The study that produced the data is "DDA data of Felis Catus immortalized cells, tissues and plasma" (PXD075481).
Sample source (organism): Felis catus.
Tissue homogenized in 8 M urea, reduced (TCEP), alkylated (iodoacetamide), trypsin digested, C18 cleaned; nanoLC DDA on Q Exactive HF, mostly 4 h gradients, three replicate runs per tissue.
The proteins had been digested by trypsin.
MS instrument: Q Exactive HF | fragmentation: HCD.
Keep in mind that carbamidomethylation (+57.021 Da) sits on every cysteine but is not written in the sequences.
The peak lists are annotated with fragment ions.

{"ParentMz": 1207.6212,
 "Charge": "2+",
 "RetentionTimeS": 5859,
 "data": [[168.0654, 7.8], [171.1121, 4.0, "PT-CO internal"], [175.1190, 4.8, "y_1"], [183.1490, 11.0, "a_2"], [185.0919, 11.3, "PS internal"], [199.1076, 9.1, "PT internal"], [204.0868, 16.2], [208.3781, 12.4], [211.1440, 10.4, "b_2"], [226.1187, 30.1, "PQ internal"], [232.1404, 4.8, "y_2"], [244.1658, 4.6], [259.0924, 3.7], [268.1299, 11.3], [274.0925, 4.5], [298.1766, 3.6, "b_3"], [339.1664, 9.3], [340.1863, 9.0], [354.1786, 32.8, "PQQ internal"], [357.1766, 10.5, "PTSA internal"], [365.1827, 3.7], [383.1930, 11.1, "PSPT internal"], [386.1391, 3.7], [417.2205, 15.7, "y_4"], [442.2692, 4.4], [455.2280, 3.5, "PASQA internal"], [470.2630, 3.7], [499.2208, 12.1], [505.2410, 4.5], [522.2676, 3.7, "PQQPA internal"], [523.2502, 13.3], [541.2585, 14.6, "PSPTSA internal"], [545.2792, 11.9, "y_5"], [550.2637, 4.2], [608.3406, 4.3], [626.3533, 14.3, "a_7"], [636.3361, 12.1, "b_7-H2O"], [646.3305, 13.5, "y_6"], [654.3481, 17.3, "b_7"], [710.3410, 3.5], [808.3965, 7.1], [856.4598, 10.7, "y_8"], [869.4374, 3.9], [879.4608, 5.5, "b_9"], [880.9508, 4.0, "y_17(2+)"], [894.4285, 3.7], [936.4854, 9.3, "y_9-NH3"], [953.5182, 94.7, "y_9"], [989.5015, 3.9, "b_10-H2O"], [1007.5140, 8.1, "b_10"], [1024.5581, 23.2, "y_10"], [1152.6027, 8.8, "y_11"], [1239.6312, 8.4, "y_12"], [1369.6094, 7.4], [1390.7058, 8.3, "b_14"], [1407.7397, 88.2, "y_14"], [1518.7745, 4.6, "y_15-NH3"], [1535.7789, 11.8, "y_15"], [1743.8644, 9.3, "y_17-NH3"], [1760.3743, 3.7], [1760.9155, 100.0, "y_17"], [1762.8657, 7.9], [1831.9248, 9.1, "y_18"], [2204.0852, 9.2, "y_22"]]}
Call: LPSPTSAPQQPASQAPPLTQGQGR (99%)
Modifications: none
Bonds covered: 16 of 23
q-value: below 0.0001
From protein: Synapsin-1 (SYN1, A0ABI7VZJ9)
Residues: 508-531